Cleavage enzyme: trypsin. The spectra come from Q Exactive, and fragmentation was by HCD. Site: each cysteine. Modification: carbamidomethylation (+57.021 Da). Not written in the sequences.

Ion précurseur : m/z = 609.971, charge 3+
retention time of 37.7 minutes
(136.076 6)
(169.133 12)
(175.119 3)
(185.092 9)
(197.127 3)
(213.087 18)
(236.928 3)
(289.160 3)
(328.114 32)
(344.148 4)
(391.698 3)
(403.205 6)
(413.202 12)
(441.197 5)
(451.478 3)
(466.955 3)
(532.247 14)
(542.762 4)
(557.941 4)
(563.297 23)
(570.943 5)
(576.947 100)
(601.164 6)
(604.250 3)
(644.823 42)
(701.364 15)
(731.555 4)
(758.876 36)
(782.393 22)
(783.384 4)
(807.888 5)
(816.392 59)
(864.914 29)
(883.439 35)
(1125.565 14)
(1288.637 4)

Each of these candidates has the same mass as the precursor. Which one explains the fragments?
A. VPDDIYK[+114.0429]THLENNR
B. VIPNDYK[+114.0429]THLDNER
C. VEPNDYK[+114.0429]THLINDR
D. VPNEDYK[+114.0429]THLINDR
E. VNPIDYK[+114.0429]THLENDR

Which one? A, VPDDIYK[+114.0429]THLENNR. Per candidate, the matched b and y ions number 16 for A, 3 for B, 2 for C, 4 for D and 4 for E.

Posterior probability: 0.99
Peak labels:
- Imm-Y, 136.076
- a2, 169.133
- y1, 175.119
- internal-PD-CO, 185.092
- b2, 197.127
- internal-PD, 213.087
- y2, 289.160
- internal-PDD, 328.114
- internal-DDI, 344.148
- y6++, 391.698
- y3, 403.205
- internal-PDDI, 441.197
- y4, 532.247
- y8++, 563.297
- y13+++, 576.947
- y9++, 644.823
- y10++, 701.364
- y11++, 758.876
- y6, 782.393
- y12-NH3++, 807.888
- y12++, 816.392
- y13++, 864.914
- y7, 883.439
- y8, 1125.565
- y9, 1288.637